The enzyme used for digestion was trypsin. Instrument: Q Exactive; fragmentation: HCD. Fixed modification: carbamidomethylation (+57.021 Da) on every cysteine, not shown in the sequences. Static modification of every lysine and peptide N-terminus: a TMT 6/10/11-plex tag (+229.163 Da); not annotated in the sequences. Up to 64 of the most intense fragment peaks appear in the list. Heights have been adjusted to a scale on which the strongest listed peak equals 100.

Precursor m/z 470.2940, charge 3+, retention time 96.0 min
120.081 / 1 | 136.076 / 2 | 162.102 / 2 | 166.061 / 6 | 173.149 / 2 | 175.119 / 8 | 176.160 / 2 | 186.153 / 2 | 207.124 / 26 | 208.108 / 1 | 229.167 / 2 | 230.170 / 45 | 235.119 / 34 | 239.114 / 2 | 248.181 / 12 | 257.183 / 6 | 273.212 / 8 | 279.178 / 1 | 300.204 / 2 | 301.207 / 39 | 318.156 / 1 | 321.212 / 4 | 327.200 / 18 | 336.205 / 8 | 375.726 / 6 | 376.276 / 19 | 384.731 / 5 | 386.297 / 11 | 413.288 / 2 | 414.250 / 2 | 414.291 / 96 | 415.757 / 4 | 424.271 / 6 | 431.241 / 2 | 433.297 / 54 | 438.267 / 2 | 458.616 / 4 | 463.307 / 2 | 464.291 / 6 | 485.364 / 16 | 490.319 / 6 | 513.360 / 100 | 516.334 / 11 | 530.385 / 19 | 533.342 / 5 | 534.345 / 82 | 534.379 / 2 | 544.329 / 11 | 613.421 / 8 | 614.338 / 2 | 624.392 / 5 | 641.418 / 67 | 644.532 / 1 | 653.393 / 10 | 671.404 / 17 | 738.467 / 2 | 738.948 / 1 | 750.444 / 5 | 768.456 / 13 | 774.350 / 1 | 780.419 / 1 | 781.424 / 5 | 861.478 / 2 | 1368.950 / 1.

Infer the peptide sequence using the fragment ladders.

The precursor at m/z 470.2940 with charge 3+ has a neutral mass of 1407.860 Da.

Reading the y ions from the C-terminus, with water plus a proton (19.018) as the start:
y1 376.276: +357.258 = K(+229.16)
y2 433.297: +57.021 = G
y3 534.345: +101.048 = T
y4 671.404: +137.059 = H
y5 768.456: +97.052 = P
Delta (MH+ - last y): 640.41 = residues left unassigned

b series, read from the N-terminus, beginning at a proton (1.007):
b1 301.207: +300.200 = A with the terminal +229.16
b2 414.291: +113.084 = L/I
b3 513.360: +99.069 = V
b4 641.418: +128.058 = Q
b5 738.467: +97.049 = P

For the matched peptide, ALVQPHTGK, the calculated mass is 1407.860 Da. These steps cannot tell L from I.

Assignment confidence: high, 99%
Assignments: {"y1": 376.276, "y2": 433.297, "y3": 534.345, "y4": 671.404, "y4++": 336.205, "y5": 768.456, "y5++": 384.731, "b1": 301.207, "b2": 414.291, "b3": 513.360, "b4": 641.418, "b5": 738.467, "b6++": 438.267, "y3-H2O": 516.334, "y4-H2O": 653.393, "y4-H2O++": 327.200, "y5-H2O": 750.444, "y5-H2O++": 375.726, "b4-NH3": 624.392, "a1": 273.212, "a2": 386.297, "a3": 485.364, "a4": 613.421, "precursor-H2O+++": 464.291, "int(PH-CO)": 207.124, "int(PH)": 235.119, "int(HT)": 239.114, "cleaved tag": 230.170}